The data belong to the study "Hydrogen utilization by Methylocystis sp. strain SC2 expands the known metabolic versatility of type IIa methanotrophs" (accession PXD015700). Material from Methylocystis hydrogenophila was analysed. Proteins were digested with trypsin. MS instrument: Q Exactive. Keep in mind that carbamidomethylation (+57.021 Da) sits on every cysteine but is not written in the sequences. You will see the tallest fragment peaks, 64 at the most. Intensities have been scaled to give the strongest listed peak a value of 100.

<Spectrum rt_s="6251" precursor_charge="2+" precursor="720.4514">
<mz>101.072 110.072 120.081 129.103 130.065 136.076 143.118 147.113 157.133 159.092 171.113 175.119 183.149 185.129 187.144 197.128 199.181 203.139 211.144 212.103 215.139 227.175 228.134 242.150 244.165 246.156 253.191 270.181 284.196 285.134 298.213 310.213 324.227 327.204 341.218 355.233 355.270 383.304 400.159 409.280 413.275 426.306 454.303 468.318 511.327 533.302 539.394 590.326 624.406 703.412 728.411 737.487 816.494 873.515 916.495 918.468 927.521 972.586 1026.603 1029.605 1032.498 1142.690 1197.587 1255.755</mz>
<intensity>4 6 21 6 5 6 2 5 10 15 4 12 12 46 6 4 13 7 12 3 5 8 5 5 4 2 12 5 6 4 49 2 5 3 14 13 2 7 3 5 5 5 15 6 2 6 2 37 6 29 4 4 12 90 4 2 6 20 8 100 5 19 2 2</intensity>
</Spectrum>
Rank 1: LALIGVGLIGSSIAR (0.99)
Modified residues: none | Theoretical neutral mass: 1438.8871 Da | Bond coverage: 11 of 14 | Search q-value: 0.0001 | Order not fixed by the main ion series: L1-A2, S11-I13
Annotation: 143.118 -> internal IG-CO; 157.133 -> a2; 171.113 -> internal IG; 175.119 -> y1; 185.129 -> b2; 199.181 -> internal LI-CO; 227.175 -> internal LI; 246.156 -> y2; 270.181 -> internal IGV; 284.196 -> internal LIG; 298.213 -> b3; 327.204 -> internal IGVG; 341.218 -> internal GLIG; 355.233 -> internal ALIG; 468.318 -> b5; 533.302 -> y5; 590.326 -> y6; 624.406 -> b7; 703.412 -> y7; 737.487 -> b8; 816.494 -> y8; 873.515 -> y9; 972.586 -> y10; 1029.605 -> y11; 1142.690 -> y12